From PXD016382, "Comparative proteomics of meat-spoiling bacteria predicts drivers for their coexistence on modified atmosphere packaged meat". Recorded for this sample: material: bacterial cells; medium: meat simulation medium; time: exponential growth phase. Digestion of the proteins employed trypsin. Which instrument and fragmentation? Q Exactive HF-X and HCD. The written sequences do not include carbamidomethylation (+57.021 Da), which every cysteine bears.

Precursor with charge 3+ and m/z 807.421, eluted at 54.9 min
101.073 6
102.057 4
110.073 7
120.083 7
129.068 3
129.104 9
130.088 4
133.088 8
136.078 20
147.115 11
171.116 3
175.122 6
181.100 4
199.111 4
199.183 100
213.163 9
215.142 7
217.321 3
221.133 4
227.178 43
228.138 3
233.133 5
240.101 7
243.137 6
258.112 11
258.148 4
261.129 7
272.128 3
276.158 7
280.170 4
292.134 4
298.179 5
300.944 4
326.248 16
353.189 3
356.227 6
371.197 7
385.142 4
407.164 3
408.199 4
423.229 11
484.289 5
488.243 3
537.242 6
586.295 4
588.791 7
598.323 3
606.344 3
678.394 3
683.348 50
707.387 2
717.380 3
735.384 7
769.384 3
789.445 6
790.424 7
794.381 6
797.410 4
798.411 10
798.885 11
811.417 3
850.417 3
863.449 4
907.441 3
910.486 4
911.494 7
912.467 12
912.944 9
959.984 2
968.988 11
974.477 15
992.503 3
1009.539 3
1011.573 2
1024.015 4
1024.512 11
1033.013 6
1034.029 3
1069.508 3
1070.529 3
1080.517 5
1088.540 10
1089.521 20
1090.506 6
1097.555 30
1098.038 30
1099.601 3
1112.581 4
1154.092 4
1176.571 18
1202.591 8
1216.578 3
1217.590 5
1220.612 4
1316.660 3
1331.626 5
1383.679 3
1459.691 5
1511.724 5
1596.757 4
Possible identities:
1. LLEQINLHQELDYQPYFEK (99%)
Chemical formula: C112H166N26O34
Calculated monoisotopic mass: 2419.2060 Da
Matched intensity: 59%
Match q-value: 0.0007
Peak assignments:
* 147.115 = y1
* 276.158 = y2
* 423.229 = y3
* 586.295 = y4
* 683.348 = y5
* 811.417 = y6
* 974.477 = y7
* 1202.591 = y9
* 1331.626 = y10
* 1459.691 = y11
* 1596.757 = y12
* 798.885 = y12(2+)
* 968.988 = y15(2+)
* 1033.013 = y16(2+)
* 1154.092 = y18(2+)
* 227.178 = b2
* 356.227 = b3
* 484.289 = b4
* 129.104 = y1-H2O
* 130.088 = y1-NH3
* 258.148 = y2-H2O
* 794.381 = y6-NH3
* 959.984 = y15-H2O(2+)
* 1024.015 = y16-H2O(2+)
* 1024.512 = y16-NH3(2+)
* 1088.540 = y17-H2O(2+)
* 199.183 = a2
* 215.142 = LE-CO internal
* 228.138 = IN internal
* 233.133 = PY-CO internal
* 240.101 = EQ-H2O internal
* 243.137 = LE internal
* 258.112 = EQ internal
* 261.129 = PY internal
* 292.134 = YQ internal
* 353.189 = LEQ-H2O internal
* 371.197 = LEQ internal
* 407.164 = DYQ internal
* 408.199 = PYF internal
* 537.242 = PYFE internal
* 101.073 = Q immonium
* 102.057 = E immonium
* 110.073 = H immonium
* 120.083 = F immonium
* 136.078 = Y immonium